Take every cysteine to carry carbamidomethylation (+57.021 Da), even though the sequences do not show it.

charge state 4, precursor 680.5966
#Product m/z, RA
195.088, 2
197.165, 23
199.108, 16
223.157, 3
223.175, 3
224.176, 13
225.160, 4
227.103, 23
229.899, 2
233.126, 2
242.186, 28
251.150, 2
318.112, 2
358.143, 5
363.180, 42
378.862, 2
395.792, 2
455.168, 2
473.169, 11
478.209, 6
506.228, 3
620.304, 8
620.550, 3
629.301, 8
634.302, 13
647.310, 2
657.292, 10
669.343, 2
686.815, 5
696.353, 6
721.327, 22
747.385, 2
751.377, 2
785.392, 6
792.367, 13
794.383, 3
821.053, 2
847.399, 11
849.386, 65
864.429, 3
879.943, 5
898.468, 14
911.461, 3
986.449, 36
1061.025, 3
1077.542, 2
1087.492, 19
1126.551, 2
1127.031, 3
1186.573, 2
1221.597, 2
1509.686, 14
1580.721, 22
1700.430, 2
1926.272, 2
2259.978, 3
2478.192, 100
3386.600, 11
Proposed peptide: KLPEMDALKLAHDAVTHGASGVDMGR
Reliability: near certain, 99%
Modifications: none | Molecular formula: C115H191N35O37S2 | Calculated monoisotopic mass: 2718.3582 Da | Matched intensity: 86% | Species: Nitrososphaera viennensis
Fragment assignments: {"y3": 363.180, "y4": 478.209, "y6": 634.302, "y7": 721.327, "y8": 792.367, "y9": 849.386, "y10": 986.449, "y11": 1087.492, "y12": 1186.573, "y13++": 629.301, "y14++": 686.815, "y15": 1509.686, "y16": 1580.721, "y17++": 847.399, "y18++": 911.461, "y20+++": 669.343, "y21++": 1061.025, "y22++": 1126.551, "y22+++": 751.377, "y23+++": 794.383, "y24": 2478.192, "y25+++": 864.429, "b2": 242.186, "b7": 785.392, "b8": 898.468, "y13-H2O++": 620.304, "b2-H2O": 224.176, "b2-NH3": 225.160, "internal HG": 195.088, "internal PE-CO": 199.108, "internal PE": 227.103, "internal MDA": 318.112, "internal PEM": 358.143, "internal PEMD": 473.169, "internal PEMDAL": 657.292}

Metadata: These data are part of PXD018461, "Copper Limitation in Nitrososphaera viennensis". Species: Nitrososphaera viennensis EN76. Experimental condition: strain: EN76; material: cells; treatment: copper limitation (TETA chelator); time: 13 days; extract: TRIzol protein extract. The digesting enzyme was trypsin. Instrument = Q Exactive Plus. Processing: isotope clusters collapsed and converted to charge 1; other peaks left as measured.